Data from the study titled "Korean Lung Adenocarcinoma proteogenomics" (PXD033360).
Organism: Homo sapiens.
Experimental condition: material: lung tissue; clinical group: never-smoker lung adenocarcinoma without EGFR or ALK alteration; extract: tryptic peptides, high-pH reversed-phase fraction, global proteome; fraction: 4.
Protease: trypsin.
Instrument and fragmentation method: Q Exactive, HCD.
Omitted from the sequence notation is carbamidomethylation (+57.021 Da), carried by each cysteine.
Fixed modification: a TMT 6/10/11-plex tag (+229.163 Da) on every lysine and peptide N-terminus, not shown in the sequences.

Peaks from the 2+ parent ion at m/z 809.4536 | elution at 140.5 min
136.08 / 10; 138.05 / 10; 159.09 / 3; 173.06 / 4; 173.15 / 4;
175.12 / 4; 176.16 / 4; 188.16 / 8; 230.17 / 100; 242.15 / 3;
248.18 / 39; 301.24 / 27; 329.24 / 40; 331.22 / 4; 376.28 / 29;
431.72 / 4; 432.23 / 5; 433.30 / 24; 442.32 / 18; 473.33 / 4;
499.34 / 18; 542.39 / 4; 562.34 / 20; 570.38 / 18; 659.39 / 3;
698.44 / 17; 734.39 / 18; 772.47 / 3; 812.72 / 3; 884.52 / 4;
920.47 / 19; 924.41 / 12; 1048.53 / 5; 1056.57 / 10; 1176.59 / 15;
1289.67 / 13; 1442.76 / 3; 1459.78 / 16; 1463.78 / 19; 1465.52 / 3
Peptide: VLGAQWGDEGK
How sure: 0.99
Formula: C67[13C]8H118N16[15N]2O21; Theoretical neutral mass: 1616.8928 Da; Precursor error: -0.1 ppm; Peptide ends: one end was not made by the enzyme; Stretches of unproven order: G7-D8
Peak labels: y1 +K = 376.28 | y2 +G = 433.30 | y3 +E = 562.34 | y5 +GD = 734.39 | y6 +W = 920.47 | y7 +Q = 1048.53 | y9 +GA = 1176.59 | y10 +L = 1289.67 | b1 +V = 329.24 | b2 +L = 442.32 | b3 +G = 499.34 | b4 +A = 570.38 | b5 +Q = 698.44 | b6 +W = 884.52 | b8 +GD = 1056.57 | a1 = 301.24 | a4 = 542.39 | int(GD) = 173.06 | int(LGA) = 242.15 | immonium W = 159.09 | tag ion = 230.17